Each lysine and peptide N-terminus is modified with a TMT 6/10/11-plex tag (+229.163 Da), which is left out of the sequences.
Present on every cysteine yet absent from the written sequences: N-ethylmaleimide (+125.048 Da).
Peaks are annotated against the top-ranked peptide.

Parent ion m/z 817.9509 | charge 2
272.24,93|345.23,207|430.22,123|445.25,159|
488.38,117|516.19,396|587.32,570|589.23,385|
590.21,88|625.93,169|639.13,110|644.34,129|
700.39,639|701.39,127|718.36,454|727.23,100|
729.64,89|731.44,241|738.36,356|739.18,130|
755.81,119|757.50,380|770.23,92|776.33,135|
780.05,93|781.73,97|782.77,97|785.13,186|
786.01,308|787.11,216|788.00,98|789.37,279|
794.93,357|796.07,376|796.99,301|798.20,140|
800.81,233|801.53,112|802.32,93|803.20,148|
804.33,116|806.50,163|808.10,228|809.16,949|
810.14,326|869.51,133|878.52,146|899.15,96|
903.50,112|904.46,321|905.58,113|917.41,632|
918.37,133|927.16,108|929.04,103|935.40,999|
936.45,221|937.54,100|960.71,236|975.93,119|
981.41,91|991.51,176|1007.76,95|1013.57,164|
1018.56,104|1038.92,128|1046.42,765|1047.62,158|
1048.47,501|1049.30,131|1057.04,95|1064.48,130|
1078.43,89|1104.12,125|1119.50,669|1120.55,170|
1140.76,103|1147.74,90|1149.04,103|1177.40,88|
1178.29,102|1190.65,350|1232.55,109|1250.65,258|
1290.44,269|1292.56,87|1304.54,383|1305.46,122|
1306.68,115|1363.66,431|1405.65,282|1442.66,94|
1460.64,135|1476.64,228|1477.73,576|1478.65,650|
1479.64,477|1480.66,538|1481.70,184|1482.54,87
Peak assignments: 272.24 y2, 644.34 y5, 731.44 y6, 878.52 y7, 935.40 y8, 1048.47 y9, 1119.50 y10, 1190.65 y11, 1304.54 y12, 445.25 b2, 587.32 b4, 700.39 b5, 757.50 b6, 904.46 b7, 991.51 b8, 1250.65 b10, 1363.66 b11, 1460.64 b12, 1232.55 b10-H2O, 1442.66 b12-H2O, 516.19 y4 or b3, 809.16 prec-H2O 2+, 701.39 b5 M+1, 905.58 b7 M+1, 936.45 y8 M+1, 1049.30 y9 M+1, 1120.55 y10 M+1, 1305.46 y12 M+1
Best hit: TNAALGFSQMLPR
Conf.: 0.99
Not ruled out: none
Precursor mass error: +3.6 ppm | Matched intensity: 39% | Source protein: Mitochondrial inner membrane m-AAA protease component paraplegin (Spg7, Q3ULF4) | Organism: Mus musculus

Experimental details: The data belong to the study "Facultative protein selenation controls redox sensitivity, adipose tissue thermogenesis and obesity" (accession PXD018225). The sample under study is from Mus musculus. The study developed a mass spectrometric method to detect selenium incorporated into proteins in place of sulfur, focusing on thermogenic adipose tissue in mice. It examined facultative selenocysteine incorporation at cysteine sites such as UCP1 C253 and the effect of dietary selenium supplementation. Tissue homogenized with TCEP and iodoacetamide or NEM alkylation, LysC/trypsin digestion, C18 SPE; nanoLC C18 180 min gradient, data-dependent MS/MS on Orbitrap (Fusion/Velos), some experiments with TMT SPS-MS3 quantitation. Protein cleavage by trypsin. Fragment spectra were generated by CID and measured on LTQ Orbitrap Velos. MS2 resolution: low (0.5 m/z tolerance).